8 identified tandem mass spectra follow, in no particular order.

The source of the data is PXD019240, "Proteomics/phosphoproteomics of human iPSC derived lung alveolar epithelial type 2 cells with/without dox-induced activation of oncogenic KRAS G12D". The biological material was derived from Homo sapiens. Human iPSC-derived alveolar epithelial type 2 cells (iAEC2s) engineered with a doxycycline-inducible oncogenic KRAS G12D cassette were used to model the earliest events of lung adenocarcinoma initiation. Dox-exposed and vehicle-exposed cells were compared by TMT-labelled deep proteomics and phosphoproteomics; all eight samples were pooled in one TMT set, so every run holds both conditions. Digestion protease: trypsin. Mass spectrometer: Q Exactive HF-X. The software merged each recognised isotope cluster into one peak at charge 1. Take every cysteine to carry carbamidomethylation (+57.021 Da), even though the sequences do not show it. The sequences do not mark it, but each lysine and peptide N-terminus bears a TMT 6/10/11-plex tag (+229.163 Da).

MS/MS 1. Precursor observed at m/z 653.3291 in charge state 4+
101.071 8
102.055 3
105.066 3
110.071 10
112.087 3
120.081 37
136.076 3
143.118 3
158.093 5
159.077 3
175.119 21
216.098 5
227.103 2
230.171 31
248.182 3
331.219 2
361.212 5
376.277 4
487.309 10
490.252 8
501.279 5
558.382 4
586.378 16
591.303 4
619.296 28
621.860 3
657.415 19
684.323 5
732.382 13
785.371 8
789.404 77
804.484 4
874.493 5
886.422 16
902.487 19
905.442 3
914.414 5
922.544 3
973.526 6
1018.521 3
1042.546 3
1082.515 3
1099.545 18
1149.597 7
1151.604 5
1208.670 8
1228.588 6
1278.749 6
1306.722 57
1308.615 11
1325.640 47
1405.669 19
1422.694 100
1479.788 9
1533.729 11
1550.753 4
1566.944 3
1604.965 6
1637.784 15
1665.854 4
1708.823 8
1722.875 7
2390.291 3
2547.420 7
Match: MEELGLASQPPEGRPCQPQTR 0.99
Error: -0.8 ppm; Protein match: Retinoic acid-induced protein 1 (RAI1, Q7Z5J4); Organism: Homo sapiens; Observed mass: 2609.287 Da; Residues the ladder does not order: G13-R14, P15-Q17, P18-T20
Peak labels:
101.071 8 imm Q
102.055 3 imm E
105.066 3 ?
110.071 10 ?
112.087 3 imm R-NH3
120.081 37 ?
136.076 3 ?
143.118 3 ?
158.093 5 y1-NH3
159.077 3 int. AS
175.119 21 y1
216.098 5 int. SQ
227.103 2 int. PE
230.171 31 whole tag
248.182 3 ?
331.219 2 ?
361.212 5 b1
376.277 4 ?
487.309 10 ?
490.252 8 b2
501.279 5 y4
558.382 4 ?
586.378 16 ?
591.303 4 a3
619.296 28 b3
621.860 3 ?
657.415 19 ?
684.323 5 ?
732.382 13 b4
785.371 8 ?
789.404 77 b5
804.484 4 ?
874.493 5 a6
886.422 16 y7
902.487 19 b6
905.442 3 ?
914.414 5 ?
922.544 3 ?
973.526 6 b7
1018.521 3 ?
1042.546 3 b8-H2O
1082.515 3 y9-NH3
1099.545 18 y9
1149.597 7 ?
1151.604 5 ?
1208.670 8 ?
1228.588 6 y10
1278.749 6 ?
1306.722 57 ?
1308.615 11 y11-NH3
1325.640 47 y11
1405.669 19 y12-NH3
1422.694 100 y12
1479.788 9 ?
1533.729 11 y13-NH3
1550.753 4 y13
1566.944 3 ?
1604.965 6 ?
1637.784 15 y14
1665.854 4 ?
1708.823 8 y15
1722.875 7 ?
2390.291 3 ?
2547.420 7 ?

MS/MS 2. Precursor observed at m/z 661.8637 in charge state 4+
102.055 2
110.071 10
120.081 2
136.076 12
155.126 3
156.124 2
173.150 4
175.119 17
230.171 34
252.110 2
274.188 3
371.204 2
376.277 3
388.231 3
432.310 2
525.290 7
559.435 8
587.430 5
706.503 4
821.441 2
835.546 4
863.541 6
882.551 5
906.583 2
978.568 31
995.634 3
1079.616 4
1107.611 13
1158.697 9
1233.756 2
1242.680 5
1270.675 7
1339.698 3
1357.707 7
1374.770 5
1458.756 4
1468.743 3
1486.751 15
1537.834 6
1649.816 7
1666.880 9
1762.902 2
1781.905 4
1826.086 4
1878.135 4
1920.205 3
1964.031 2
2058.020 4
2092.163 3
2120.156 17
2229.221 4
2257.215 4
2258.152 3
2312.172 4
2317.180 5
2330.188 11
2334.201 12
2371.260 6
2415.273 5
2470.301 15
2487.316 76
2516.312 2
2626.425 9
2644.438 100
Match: KFEDEYSEYLKHNVR 0.99
Error: -0.3 ppm; Protein match: Peptidyl-prolyl cis-trans isomerase-like 3 (PPIL3, Q9H2H8); Organism: Homo sapiens; Observed mass: 2643.426 Da; Residues the ladder does not order: F2-E3
Peak labels:
102.055 2 imm E
110.071 10 imm H
120.081 2 imm F
136.076 12 imm Y
155.126 3 ?
156.124 2 ?
173.150 4 ?
175.119 17 y1
230.171 34 whole tag
252.110 2 int. HN
274.188 3 y2
371.204 2 y3-NH3
376.277 3 ?
388.231 3 y3
432.310 2 ?
525.290 7 y4
559.435 8 a1
587.430 5 b1
706.503 4 a2
821.441 2 ?
835.546 4 a3
863.541 6 b3
882.551 5 y5
906.583 2 ?
978.568 31 b4
995.634 3 y6
1079.616 4 a5
1107.611 13 b5
1158.697 9 y7
1233.756 2 ?
1242.680 5 a6
1270.675 7 b6
1339.698 3 b7-H2O
1357.707 7 b7
1374.770 5 y9
1458.756 4 a8
1468.743 3 b8-H2O
1486.751 15 b8
1537.834 6 y10
1649.816 7 b9
1666.880 9 y11
1762.902 2 b10
1781.905 4 y12
1826.086 4 ?
1878.135 4 ?
1920.205 3 ?
1964.031 2 ?
2058.020 4 y14
2092.163 3 a11
2120.156 17 b11
2229.221 4 a12
2257.215 4 b12
2258.152 3 ?
2312.172 4 ?
2317.180 5 ?
2330.188 11 ?
2334.201 12 ?
2371.260 6 b13
2415.273 5 ?
2470.301 15 ?
2487.316 76 ?
2516.312 2 ?
2626.425 9 ?
2644.438 100 prec

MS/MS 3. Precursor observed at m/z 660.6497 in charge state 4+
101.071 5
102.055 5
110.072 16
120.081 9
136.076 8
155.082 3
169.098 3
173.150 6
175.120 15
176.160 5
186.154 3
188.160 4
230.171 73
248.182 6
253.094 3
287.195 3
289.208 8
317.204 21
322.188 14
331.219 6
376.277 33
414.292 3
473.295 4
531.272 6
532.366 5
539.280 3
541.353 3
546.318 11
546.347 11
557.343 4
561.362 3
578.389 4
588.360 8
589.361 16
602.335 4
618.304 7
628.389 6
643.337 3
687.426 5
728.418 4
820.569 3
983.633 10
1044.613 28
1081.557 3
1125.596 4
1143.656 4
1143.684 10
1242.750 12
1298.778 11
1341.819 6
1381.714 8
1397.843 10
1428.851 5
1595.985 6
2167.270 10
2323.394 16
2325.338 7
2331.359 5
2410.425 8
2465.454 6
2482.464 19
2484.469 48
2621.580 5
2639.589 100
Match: SPGTKDVVVSVEYSKK 0.99
Error: -0.8 ppm; Protein match: Solute carrier family 12 member 2 (SLC12A2, P55011); Organism: Homo sapiens; Observed mass: 2638.570 Da; Residues the ladder does not order: G3-D6, V11-E12, S14-K15
Peak labels:
101.071 5 ?
102.055 5 imm E
110.072 16 ?
120.081 9 ?
136.076 8 imm Y
155.082 3 ?
169.098 3 ?
173.150 6 ?
175.120 15 ?
176.160 5 ?
186.154 3 ?
188.160 4 ?
230.171 73 whole tag
248.182 6 ?
253.094 3 ?
287.195 3 ?
289.208 8 a1
317.204 21 b1
322.188 14 ?
331.219 6 ?
376.277 33 y1
414.292 3 ?
473.295 4 ?
531.272 6 ?
532.366 5 ?
539.280 3 ?
541.353 3 ?
546.318 11 ?
546.347 11 ?
557.343 4 y14++++
561.362 3 ?
578.389 4 ?
588.360 8 ?
589.361 16 ?
602.335 4 ?
618.304 7 ?
628.389 6 ?
643.337 3 ?
687.426 5 ?
728.418 4 int. PGTKD
820.569 3 y3
983.633 10 y4
1044.613 28 b6
1081.557 3 ?
1125.596 4 ?
1143.656 4 ?
1143.684 10 b7
1242.750 12 b8
1298.778 11 y7
1341.819 6 b9
1381.714 8 ?
1397.843 10 y8
1428.851 5 b10
1595.985 6 y10
2167.270 10 ?
2323.394 16 y15
2325.338 7 ?
2331.359 5 ?
2410.425 8 ?
2465.454 6 ?
2482.464 19 ?
2484.469 48 ?
2621.580 5 ?
2639.589 100 prec

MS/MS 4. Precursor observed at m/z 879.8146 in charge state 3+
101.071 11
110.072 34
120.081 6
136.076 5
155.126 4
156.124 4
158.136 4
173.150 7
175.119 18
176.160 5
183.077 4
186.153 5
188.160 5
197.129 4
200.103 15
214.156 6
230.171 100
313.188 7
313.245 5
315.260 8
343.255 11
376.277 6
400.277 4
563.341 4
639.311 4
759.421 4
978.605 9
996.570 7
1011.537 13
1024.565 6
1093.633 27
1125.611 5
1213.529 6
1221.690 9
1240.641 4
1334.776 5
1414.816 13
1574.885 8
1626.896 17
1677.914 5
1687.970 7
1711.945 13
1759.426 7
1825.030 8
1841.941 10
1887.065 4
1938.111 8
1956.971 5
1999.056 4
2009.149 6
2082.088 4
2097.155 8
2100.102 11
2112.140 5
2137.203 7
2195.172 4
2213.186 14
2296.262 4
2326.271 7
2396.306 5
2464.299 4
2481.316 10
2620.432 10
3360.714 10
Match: LGYFSVDPDSHQGKLVFNR 0.90
Error: +3.9 ppm; Protein match: Glutamine--tRNA ligase (QARS1, P47897); Organism: Homo sapiens; Observed mass: 2636.422 Da; Residues the ladder does not order: F4-D7, P8-D9, S10-N18
Peak labels:
101.071 11 imm Q
110.072 34 imm H
120.081 6 imm F
136.076 5 imm Y
155.126 4 ?
156.124 4 ?
158.136 4 ?
173.150 7 ?
175.119 18 y1
176.160 5 ?
183.077 4 ?
186.153 5 ?
188.160 5 ?
197.129 4 ?
200.103 15 ?
214.156 6 ?
230.171 100 whole tag
313.188 7 ?
313.245 5 ?
315.260 8 a1
343.255 11 b1
376.277 6 ?
400.277 4 b2
563.341 4 b3
639.311 4 ?
759.421 4 ?
978.605 9 ?
996.570 7 ?
1011.537 13 b7
1024.565 6 ?
1093.633 27 ?
1125.611 5 ?
1213.529 6 ?
1221.690 9 ?
1240.641 4 ?
1334.776 5 ?
1414.816 13 y10
1574.885 8 ?
1626.896 17 y12
1677.914 5 ?
1687.970 7 ?
1711.945 13 ?
1759.426 7 ?
1825.030 8 ?
1841.941 10 ?
1887.065 4 ?
1938.111 8 ?
1956.971 5 ?
1999.056 4 ?
2009.149 6 ?
2082.088 4 ?
2097.155 8 ?
2100.102 11 ?
2112.140 5 ?
2137.203 7 ?
2195.172 4 ?
2213.186 14 ?
2296.262 4 ?
2326.271 7 ?
2396.306 5 ?
2464.299 4 ?
2481.316 10 ?
2620.432 10 ?
3360.714 10 ?

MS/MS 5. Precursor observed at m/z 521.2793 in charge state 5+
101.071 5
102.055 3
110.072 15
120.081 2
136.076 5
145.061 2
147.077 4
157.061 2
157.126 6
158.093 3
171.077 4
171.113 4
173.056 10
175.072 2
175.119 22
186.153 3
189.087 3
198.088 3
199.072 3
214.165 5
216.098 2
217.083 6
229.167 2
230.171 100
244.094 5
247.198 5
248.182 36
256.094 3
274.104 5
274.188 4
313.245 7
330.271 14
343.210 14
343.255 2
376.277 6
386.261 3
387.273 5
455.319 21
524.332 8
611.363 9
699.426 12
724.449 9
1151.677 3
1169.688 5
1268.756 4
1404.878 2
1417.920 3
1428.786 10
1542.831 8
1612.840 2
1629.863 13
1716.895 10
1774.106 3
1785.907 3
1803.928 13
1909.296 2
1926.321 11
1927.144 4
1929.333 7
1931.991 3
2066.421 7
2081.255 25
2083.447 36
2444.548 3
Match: KPTDGASSSNCVTDISHLVR 0.90
Error: +0.6 ppm; Protein match: Nuclear autoantigenic sperm protein (NASP, P49321); Organism: Homo sapiens; Observed mass: 2601.360 Da; Residues the ladder does not order: K1-D14
Peak labels:
101.071 5 ?
102.055 3 ?
110.072 15 imm H
120.081 2 ?
136.076 5 ?
145.061 2 ?
147.077 4 ?
157.061 2 ?
157.126 6 ?
158.093 3 y1-NH3
171.077 4 ?
171.113 4 ?
173.056 10 ?
175.072 2 ?
175.119 22 y1
186.153 3 ?
189.087 3 ?
198.088 3 ?
199.072 3 ?
214.165 5 ?
216.098 2 ?
217.083 6 ?
229.167 2 ?
230.171 100 whole tag
244.094 5 ?
247.198 5 ?
248.182 36 ?
256.094 3 ?
274.104 5 ?
274.188 4 y2
313.245 7 ?
330.271 14 ?
343.210 14 ?
343.255 2 ?
376.277 6 ?
386.261 3 ?
387.273 5 y3
455.319 21 ?
524.332 8 y4
611.363 9 y5
699.426 12 ?
724.449 9 y6
1151.677 3 ?
1169.688 5 ?
1268.756 4 ?
1404.878 2 ?
1417.920 3 ?
1428.786 10 ?
1542.831 8 ?
1612.840 2 ?
1629.863 13 ?
1716.895 10 ?
1774.106 3 ?
1785.907 3 ?
1803.928 13 ?
1909.296 2 ?
1926.321 11 ?
1927.144 4 ?
1929.333 7 ?
1931.991 3 ?
2066.421 7 ?
2081.255 25 ?
2083.447 36 ?
2444.548 3 ?

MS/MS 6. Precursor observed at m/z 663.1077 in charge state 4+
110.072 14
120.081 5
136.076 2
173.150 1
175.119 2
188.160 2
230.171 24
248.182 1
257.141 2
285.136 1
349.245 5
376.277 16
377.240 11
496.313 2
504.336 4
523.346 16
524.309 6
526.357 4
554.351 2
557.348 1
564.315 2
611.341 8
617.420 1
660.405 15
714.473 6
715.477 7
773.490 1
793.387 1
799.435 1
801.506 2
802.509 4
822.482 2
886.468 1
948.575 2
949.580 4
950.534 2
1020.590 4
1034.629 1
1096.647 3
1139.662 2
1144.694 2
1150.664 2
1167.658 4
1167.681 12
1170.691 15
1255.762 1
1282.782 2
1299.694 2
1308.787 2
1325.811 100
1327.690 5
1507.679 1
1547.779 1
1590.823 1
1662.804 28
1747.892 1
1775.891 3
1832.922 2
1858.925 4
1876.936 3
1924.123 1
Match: GFNDKFCYGDITIHFK 0.99
Error: -0.5 ppm; Protein match: PDZ domain-containing protein 8 (PDZD8, Q8NEN9); Organism: Homo sapiens; Observed mass: 2648.402 Da; Residues the ladder does not order: G1-K5, Y8-G9
Peak labels:
110.072 14 imm H
120.081 5 imm F
136.076 2 imm Y
173.150 1 ?
175.119 2 ?
188.160 2 ?
230.171 24 whole tag
248.182 1 ?
257.141 2 ?
285.136 1 ?
349.245 5 ?
376.277 16 y1
377.240 11 ?
496.313 2 ?
504.336 4 ?
523.346 16 y2
524.309 6 ?
526.357 4 ?
554.351 2 ?
557.348 1 ?
564.315 2 ?
611.341 8 ?
617.420 1 ?
660.405 15 y3
714.473 6 ?
715.477 7 ?
773.490 1 y4
793.387 1 ?
799.435 1 ?
801.506 2 ?
802.509 4 ?
822.482 2 ?
886.468 1 ?
948.575 2 ?
949.580 4 ?
950.534 2 ?
1020.590 4 b5
1034.629 1 ?
1096.647 3 ?
1139.662 2 a6
1144.694 2 ?
1150.664 2 ?
1167.658 4 b6
1167.681 12 ?
1170.691 15 ?
1255.762 1 ?
1282.782 2 ?
1299.694 2 a7
1308.787 2 ?
1325.811 100 ?
1327.690 5 b7
1507.679 1 ?
1547.779 1 b9
1590.823 1 ?
1662.804 28 b10
1747.892 1 a11
1775.891 3 b11
1832.922 2 ?
1858.925 4 b12-H2O
1876.936 3 b12
1924.123 1 ?

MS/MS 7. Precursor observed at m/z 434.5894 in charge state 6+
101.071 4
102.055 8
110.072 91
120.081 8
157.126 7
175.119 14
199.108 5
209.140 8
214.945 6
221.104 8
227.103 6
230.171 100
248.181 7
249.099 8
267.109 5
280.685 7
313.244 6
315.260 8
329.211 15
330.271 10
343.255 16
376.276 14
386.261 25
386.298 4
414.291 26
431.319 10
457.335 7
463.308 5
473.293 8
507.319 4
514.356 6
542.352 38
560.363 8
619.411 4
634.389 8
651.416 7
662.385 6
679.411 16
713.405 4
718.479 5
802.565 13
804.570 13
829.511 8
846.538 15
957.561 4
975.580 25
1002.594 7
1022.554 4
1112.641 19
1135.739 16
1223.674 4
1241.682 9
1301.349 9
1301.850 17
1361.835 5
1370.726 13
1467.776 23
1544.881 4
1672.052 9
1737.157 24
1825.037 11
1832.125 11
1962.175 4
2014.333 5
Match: LAQHVKPEEHEQVKSR 0.99
Error: -1.2 ppm; Protein match: Uveal autoantigen with coiled-coil domains and ankyrin repeats (UACA, Q9BZF9); Organism: Homo sapiens; Observed mass: 2601.493 Da; Residues the ladder does not order: K14-S15
Peak labels:
101.071 4 imm Q
102.055 8 imm E
110.072 91 imm H
120.081 8 ?
157.126 7 ?
175.119 14 y1
199.108 5 int. PE-CO
209.140 8 ?
214.945 6 ?
221.104 8 ?
227.103 6 int. PE
230.171 100 whole tag
248.181 7 ?
249.099 8 int. EH-H2O
267.109 5 int. EH
280.685 7 ?
313.244 6 ?
315.260 8 a1
329.211 15 ?
330.271 10 ?
343.255 16 b1
376.276 14 ?
386.261 25 ?
386.298 4 a2
414.291 26 b2
431.319 10 ?
457.335 7 int. VK
463.308 5 ?
473.293 8 ?
507.319 4 ?
514.356 6 a3
542.352 38 b3
560.363 8 ?
619.411 4 y3
634.389 8 ?
651.416 7 a4
662.385 6 b4-NH3
679.411 16 b4
713.405 4 int. KPEE
718.479 5 y4
802.565 13 ?
804.570 13 ?
829.511 8 y5-NH3
846.538 15 y5
957.561 4 ?
975.580 25 y6
1002.594 7 ?
1022.554 4 ?
1112.641 19 y7
1135.739 16 b6
1223.674 4 y8-H2O
1241.682 9 y8
1301.349 9 ?
1301.850 17 ?
1361.835 5 b8
1370.726 13 y9
1467.776 23 y10
1544.881 4 ?
1672.052 9 ?
1737.157 24 ?
1825.037 11 y11
1832.125 11 ?
1962.175 4 ?
2014.333 5 ?

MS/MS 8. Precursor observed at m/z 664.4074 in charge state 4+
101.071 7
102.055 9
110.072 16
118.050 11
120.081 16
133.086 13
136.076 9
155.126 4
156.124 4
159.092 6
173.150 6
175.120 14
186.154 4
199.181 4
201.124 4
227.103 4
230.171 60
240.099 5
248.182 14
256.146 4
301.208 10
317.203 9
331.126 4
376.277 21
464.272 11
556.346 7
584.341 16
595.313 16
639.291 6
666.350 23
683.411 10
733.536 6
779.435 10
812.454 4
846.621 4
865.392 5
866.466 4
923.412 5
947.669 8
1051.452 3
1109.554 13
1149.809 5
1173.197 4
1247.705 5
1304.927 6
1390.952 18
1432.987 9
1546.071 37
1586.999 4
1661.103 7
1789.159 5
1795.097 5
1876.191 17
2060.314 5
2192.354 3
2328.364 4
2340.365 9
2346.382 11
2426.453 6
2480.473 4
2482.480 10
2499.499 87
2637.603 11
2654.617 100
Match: SFMALSQDIQKTIKK 0.99
Error: -0.3 ppm; Protein match: Caprin-1 (CAPRIN1, Q14444); Organism: Homo sapiens; Observed mass: 2653.600 Da; Residues the ladder does not order: none
Peak labels:
101.071 7 imm Q
102.055 9 ?
110.072 16 ?
118.050 11 ?
120.081 16 imm F
133.086 13 ?
136.076 9 ?
155.126 4 ?
156.124 4 ?
159.092 6 ?
173.150 6 ?
175.120 14 ?
186.154 4 ?
199.181 4 ?
201.124 4 ?
227.103 4 ?
230.171 60 whole tag
240.099 5 ?
248.182 14 ?
256.146 4 ?
301.208 10 ?
317.203 9 b1
331.126 4 int. SQD
376.277 21 y1
464.272 11 b2
556.346 7 ?
584.341 16 ?
595.313 16 b3
639.291 6 ?
666.350 23 b4
683.411 10 ?
733.536 6 y2
779.435 10 b5
812.454 4 ?
846.621 4 y3
865.392 5 ?
866.466 4 b6
923.412 5 ?
947.669 8 y4
1051.452 3 ?
1109.554 13 b8
1149.809 5 ?
1173.197 4 ?
1247.705 5 ?
1304.927 6 y5
1390.952 18 ?
1432.987 9 y6
1546.071 37 y7
1586.999 4 ?
1661.103 7 y8
1789.159 5 y9
1795.097 5 ?
1876.191 17 y10
2060.314 5 y12
2192.354 3 ?
2328.364 4 ?
2340.365 9 ?
2346.382 11 ?
2426.453 6 ?
2480.473 4 ?
2482.480 10 ?
2499.499 87 ?
2637.603 11 ?
2654.617 100 prec